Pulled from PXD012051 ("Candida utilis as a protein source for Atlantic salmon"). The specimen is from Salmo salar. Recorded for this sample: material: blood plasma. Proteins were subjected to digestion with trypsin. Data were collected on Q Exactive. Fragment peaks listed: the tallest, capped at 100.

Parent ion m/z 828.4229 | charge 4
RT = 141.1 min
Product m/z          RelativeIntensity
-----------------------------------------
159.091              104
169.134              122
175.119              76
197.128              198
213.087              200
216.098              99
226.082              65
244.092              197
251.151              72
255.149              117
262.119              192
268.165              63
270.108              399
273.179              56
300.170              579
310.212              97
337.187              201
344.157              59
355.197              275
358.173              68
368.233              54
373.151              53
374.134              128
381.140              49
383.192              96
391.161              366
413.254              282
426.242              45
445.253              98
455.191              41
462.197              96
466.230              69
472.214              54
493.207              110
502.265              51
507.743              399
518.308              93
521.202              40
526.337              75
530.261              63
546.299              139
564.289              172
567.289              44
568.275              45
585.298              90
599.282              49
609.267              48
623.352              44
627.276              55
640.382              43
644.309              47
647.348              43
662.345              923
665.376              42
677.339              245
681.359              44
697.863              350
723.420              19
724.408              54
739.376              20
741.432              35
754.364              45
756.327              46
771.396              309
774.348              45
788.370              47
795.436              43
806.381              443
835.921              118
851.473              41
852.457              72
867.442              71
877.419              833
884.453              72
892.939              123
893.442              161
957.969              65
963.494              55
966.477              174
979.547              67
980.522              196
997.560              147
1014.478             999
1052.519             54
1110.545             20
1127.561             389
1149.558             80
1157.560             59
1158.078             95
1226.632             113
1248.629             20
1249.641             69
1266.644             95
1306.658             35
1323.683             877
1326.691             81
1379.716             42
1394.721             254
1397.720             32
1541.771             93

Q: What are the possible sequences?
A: WLILNTQQPDGIFNEFAPVIHAEMTGNVR
How sure: very high

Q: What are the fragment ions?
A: 159.091 immonium W, 169.134 int(PV-CO), 175.119 y1, 197.128 int(PV), 213.087 int(PD), 216.098 int(NT), 226.082 int(NE-H2O), 244.092 int(NE), 251.151 int(IH), 262.119 int(FN), 268.165 int(APV), 270.108 int(PDG), 300.170 b2, 310.212 int(PVI), 344.157 int(NTQ), 358.173 int(TQQ), 373.151 int(FNE-H2O), 383.192 int(PDGI), 391.161 int(FNE), 413.254 b3, 445.253 y4, 462.197 int(NEFA), 472.214 int(NTQQ), 507.743 y9++, 518.308 int(PVIHA), 526.337 b4, 530.261 int(PDGIF), 546.299 y5, 564.289 y10++, 623.352 b5-NH3, 640.382 b5, 647.348 int(PVIHAE), 662.345 y12++, 677.339 y6, 697.863 y13++, 723.420 b6-H2O, 724.408 b6-NH3, 741.432 b6, 771.396 y14++, 788.370 y7-H2O, 806.381 y7, 835.921 y15++, 851.473 b7-H2O, 852.457 b7-NH3, 877.419 y8, 892.939 y16++, 893.442 y16++ isotope, 957.969 y17-NH3++, 966.477 y17++, 980.522 b8-NH3, 1014.478 y9, 1127.561 y10, 1157.560 y21++, 1226.632 y11, 1248.629 b11-H2O, 1266.644 b11, 1306.658 y12-NH3, 1323.683 y12, 1394.721 y13

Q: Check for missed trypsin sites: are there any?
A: Zero missed sites.